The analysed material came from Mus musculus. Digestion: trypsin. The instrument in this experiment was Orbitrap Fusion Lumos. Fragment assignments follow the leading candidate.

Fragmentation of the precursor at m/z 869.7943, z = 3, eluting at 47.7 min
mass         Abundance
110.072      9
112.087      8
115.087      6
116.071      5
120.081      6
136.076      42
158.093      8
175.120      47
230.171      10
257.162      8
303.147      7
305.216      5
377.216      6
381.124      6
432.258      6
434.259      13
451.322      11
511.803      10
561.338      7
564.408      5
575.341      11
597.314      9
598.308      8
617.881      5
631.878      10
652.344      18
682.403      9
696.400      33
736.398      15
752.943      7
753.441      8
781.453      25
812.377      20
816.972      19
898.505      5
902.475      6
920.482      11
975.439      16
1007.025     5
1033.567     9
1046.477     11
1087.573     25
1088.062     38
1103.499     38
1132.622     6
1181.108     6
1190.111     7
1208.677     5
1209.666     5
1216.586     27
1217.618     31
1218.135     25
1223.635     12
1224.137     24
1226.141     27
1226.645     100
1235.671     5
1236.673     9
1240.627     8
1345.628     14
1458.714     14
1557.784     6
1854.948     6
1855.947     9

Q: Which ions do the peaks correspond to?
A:
  175.120 y(1)
  432.258 y(4)
  652.344 y(6)
  812.377 y(7)
  975.439 y(8)
  1046.477 y(9)
  1103.499 y(10)
  1216.586 y(11)
  1345.628 y(12)
  1458.714 y(13)
  1557.784 y(14)
  1854.948 y(17)
  434.259 b(1)
  377.216 b(3)^2
  575.341 b(7)^2
  631.878 b(8)^2
  696.400 b(9)^2
  752.943 b(10)^2
  781.453 b(11)^2
  816.972 b(12)^2
  898.505 b(13)^2
  1007.025 b(15)^2
  158.093 y(1)-NH3
  257.162 y(2)-NH3
  736.398 b(3)-NH3
  920.482 b(5)-NH3
  1033.567 b(6)-NH3
  381.124 internal-YC(cam)G
  112.087 immonium R-NH3
  136.076 immonium Y
  305.216 whole tag
  753.441 b(10)^2 13C
  1855.947 y(17) 13C

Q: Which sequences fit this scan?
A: (tmtpro)-EYRPSLVLELGAYC(cam)GYSAVR
Confidence in the match: very high, 99%
Lower-ranked matches: none

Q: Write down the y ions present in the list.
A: y1, y4, y6, y7, y8, y9, y10, y11, y12, y13, y14 and y17.